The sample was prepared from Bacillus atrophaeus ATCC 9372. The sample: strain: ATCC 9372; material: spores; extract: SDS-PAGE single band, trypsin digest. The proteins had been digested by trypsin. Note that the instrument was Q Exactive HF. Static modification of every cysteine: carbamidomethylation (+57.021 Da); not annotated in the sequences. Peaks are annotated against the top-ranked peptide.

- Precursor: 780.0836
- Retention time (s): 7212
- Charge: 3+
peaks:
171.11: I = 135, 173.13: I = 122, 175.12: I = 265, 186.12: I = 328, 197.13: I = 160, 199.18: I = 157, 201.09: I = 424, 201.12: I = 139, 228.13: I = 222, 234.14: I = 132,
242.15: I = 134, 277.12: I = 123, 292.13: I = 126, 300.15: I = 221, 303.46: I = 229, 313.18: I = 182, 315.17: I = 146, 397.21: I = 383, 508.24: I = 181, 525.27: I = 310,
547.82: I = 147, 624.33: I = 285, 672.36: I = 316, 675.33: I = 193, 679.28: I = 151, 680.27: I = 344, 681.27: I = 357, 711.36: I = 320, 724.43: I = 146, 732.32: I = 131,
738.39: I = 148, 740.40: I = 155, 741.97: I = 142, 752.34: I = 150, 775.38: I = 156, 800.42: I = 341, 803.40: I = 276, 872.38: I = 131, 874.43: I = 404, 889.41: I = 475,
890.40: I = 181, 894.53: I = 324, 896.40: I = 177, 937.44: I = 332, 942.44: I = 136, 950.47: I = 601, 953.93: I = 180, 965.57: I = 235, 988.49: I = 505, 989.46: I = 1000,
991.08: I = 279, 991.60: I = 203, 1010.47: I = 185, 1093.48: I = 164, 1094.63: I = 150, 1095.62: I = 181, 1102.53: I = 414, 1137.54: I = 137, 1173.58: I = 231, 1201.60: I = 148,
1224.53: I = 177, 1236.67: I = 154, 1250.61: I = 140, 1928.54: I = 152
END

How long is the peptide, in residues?
23 residues.

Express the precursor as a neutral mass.
2337.229 Da, obtained as 3 × (m/z − 1.00728).

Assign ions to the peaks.
y2 = 234.14, y3 = 397.21, y4 = 525.27, y5 = 624.33, y6 = 711.36, y7 = 874.43, y8 = 989.46, y9 = 1102.53, y10 = 1173.58, b2 = 171.11, b8 = 724.43, b10 = 894.53, b11 = 965.57, b12 = 1094.63, y4-NH3 = 508.24, int. GLG = 228.13, int. GIA = 242.15, int. ALD = 300.15, int. GIAA = 313.18, int. SVQ = 315.17

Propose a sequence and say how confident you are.
IGIAAQGLGIAEAALDYSVQYSK
Probability correct: 99%

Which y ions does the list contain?
y2, y3, y4, y5, y6, y7, y8, y9 and y10.

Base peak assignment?
m/z 989.46 is due to y8, that is, the last 8 residues (DYSVQYSK), charge 1+.